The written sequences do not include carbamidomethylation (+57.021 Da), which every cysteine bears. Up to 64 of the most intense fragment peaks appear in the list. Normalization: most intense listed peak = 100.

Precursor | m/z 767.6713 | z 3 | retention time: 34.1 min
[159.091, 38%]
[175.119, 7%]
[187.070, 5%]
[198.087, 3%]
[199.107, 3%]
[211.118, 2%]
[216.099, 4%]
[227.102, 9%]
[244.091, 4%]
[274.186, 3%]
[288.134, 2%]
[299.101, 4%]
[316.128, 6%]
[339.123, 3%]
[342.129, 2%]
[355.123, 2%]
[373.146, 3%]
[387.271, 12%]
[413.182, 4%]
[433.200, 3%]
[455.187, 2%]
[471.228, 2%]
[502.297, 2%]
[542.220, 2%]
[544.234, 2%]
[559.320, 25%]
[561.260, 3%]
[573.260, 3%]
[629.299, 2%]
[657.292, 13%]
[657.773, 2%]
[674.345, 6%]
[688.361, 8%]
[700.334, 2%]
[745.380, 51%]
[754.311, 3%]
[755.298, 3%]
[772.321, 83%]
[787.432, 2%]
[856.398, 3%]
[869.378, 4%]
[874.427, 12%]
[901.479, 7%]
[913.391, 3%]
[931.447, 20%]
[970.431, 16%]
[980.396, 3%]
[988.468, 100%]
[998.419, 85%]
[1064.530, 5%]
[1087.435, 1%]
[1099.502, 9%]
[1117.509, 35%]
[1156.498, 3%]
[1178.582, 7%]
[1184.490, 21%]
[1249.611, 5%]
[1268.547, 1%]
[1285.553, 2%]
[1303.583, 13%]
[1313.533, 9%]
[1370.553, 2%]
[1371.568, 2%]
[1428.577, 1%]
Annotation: 175.119 (y1 +R), 274.186 (y2 +V), 387.271 (y3 +I), 502.297 (y4 +D), 559.320 (y5 +G), 688.361 (y6 +E), 745.380 (y7 +G), 874.427 (y8 +E), 931.447 (y9 +G), 988.468 (y10 +G), 1117.509 (y11 +E), 1303.583 (y12 +W), 471.228 (b4), 657.292 (b6 +GE), 772.321 (b7 +D), 869.378 (b8 +P), 998.419 (b9 +E), 1184.490 (b10 +W), 1313.533 (b11 +E), 1370.553 (b12 +G), 1099.502 (y11-H2O), 211.118 (b2-NH3), 754.311 (b7-H2O), 755.298 (b7-NH3), 980.396 (b9-H2O), 629.299 (a6), 1156.498 (a10), 187.070 (int. GE), 199.107 (int. PE-CO), 216.099 (int. EN-CO), 227.102 (int. PE), 244.091 (int. EN), 288.134 (int. EW-CO), 316.128 (int. EW), 342.129 (int. EDP), 413.182 (int. PEW), 542.220 (int. PEWE), 159.091 (imm(W)), 1371.568 (b12 13C)
Sequence: ARENGEDPEWEGGEGEGDIVR (confidence 0.99)
Formula: C94H141N29O39 | Share of listed intensity explained: 87% | Backbone bonds with an ion: 16 of 20 | Protein's organism: Sordaria macrospora | Neutral mass: 2299.992 Da

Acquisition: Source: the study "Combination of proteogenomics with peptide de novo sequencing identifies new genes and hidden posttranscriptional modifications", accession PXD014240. The sample analysed here came from Sordaria macrospora. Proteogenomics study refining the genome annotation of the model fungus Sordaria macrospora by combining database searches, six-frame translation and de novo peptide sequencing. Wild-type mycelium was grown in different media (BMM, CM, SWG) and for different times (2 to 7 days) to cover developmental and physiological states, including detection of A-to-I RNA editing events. Experimental condition: strain: R19027 (wild type); genotype: wild type; genome: PRJNA391581; material: mycelium; time: 7 days; medium: BMM liquid medium; method: trypsin digestion, pH 8. The protease used was trypsin.